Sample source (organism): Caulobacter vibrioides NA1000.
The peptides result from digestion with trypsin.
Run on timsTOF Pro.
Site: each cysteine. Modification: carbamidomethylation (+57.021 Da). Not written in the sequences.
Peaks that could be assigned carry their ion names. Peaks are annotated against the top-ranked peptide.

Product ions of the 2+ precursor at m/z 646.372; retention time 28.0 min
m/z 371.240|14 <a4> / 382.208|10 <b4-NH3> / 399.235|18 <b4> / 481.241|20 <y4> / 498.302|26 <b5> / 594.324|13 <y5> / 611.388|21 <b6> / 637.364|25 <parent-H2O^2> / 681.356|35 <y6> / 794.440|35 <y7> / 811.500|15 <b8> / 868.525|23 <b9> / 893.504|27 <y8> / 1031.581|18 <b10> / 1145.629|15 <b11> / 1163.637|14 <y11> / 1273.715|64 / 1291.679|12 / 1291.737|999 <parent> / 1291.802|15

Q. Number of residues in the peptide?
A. Number of residues: 12.

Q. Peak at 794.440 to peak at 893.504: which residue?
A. They sit 99.064 apart, and that matches valine (V) (residue mass 99.068).

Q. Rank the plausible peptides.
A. KGNVVLSLGYNK 0.99